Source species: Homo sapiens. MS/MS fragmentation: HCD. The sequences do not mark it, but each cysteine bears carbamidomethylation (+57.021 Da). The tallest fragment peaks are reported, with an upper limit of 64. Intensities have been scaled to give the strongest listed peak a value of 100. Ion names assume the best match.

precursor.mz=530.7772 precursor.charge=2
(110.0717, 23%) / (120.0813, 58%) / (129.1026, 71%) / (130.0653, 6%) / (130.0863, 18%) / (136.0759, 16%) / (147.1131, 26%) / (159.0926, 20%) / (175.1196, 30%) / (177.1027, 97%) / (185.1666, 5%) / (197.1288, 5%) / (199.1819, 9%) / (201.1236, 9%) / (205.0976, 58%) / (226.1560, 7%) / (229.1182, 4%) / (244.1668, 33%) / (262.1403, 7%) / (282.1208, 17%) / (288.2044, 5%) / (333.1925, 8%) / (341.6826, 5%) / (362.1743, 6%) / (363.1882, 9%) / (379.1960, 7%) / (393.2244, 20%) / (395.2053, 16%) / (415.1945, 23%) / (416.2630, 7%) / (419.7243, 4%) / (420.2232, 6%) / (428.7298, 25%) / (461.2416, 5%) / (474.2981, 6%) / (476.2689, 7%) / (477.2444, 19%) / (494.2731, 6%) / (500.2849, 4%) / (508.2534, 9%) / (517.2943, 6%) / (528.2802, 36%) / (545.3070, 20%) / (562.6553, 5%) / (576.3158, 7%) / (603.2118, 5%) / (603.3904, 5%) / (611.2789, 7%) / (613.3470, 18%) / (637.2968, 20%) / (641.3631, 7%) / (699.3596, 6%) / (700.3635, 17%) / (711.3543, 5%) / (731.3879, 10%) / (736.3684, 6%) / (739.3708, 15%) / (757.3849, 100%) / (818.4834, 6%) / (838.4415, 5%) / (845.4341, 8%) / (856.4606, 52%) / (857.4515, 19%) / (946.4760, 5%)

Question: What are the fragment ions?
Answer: 757.3849 -> y_7+ | 177.1027 -> a_2+ | 129.1026 -> y_1-H2O+ | 205.0976 -> b_2+ | 120.0813 -> imm F | 856.4606 -> y_8+ | 147.1131 -> y_1+ | 428.7298 -> y_8++ | 110.0717 -> imm H | 130.0863 -> y_1-NH3+ | 700.3635 -> y_6+ | 282.1208 -> internal-GSH | 395.2053 -> internal-GSHL | 739.3708 -> y_7-H2O+ | 363.1882 -> y_3+ | 476.2689 -> y_4+ | 262.1403 -> y_2+ | 379.1960 -> y_7++ | 341.6826 -> y_6-H2O++ | 838.4415 -> y_8-H2O+ | 419.7243 -> y_8-H2O++

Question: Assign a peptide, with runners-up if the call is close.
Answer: GFVGSHLTDK 99%

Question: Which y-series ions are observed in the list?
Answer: y1, y2, y3, y4, y6, y7 and y8.

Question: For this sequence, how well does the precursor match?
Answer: Since the calculated m/z is 530.7747, the error works out to +4.7 ppm.

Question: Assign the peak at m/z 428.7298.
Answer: The peak at m/z 428.7298 is y_8++: the last 8 residues (VGSHLTDK), charge 2+.